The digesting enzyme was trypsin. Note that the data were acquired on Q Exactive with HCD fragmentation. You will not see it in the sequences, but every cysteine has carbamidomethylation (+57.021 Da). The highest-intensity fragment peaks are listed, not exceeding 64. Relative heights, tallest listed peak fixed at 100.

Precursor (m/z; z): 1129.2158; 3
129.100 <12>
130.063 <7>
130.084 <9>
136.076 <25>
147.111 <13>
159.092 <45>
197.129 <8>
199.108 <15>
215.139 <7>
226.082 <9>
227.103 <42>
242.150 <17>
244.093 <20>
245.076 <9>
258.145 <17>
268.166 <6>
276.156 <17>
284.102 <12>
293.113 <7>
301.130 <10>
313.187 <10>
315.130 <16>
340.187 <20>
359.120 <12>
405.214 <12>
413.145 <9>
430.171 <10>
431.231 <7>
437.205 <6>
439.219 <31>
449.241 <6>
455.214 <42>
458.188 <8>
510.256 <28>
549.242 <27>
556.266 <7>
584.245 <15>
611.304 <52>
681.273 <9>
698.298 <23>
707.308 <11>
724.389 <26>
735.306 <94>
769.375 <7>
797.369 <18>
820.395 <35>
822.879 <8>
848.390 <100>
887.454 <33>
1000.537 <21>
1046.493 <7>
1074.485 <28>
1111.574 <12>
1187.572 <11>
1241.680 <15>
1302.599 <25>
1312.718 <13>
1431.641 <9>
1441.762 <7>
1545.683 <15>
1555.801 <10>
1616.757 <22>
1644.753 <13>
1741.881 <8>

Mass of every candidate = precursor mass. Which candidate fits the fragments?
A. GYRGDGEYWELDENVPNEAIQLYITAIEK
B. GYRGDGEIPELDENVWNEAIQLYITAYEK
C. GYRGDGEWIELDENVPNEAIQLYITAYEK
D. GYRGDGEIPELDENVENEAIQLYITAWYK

B, i.e. GYRGDGEIPELDENVWNEAIQLYITAYEK.

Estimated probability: 99%
Ion assignments:
848.39,b8
735.31,b7
611.30,y5
159.09,W immonium
455.21,internal PELD
227.10,internal PE
820.40,a8
887.45,y7
439.22,y3
510.26,y4
1074.49,b10
549.24,b5
724.39,y6
136.08,Y immonium
1302.60,b12
698.30,internal PELDEN
1616.76,a15
1000.54,y8
244.09,internal EN
340.19,internal EIP
258.15,y2-H2O
276.16,y2
242.15,internal IQ
315.13,internal NEA
1545.68,b14
1241.68,y10
199.11,internal PE-CO
147.11,y1
1312.72,y11
1644.75,b15
359.12,internal DEN
1111.57,y9-NH3
405.21,internal QLY
707.31,a7
1187.57,b11
313.19,internal AIQ
430.17,internal WNE
1555.80,y13
301.13,internal WN
245.08,internal DE
226.08,internal EN-H2O
1431.64,b13
130.08,y1-NH3
1741.88,y14
458.19,internal DENV
822.88,b15++
197.13,internal IT-H2O
293.11,internal YE
1441.76,y12
215.14,internal IT
1046.49,a10
449.24,internal YITA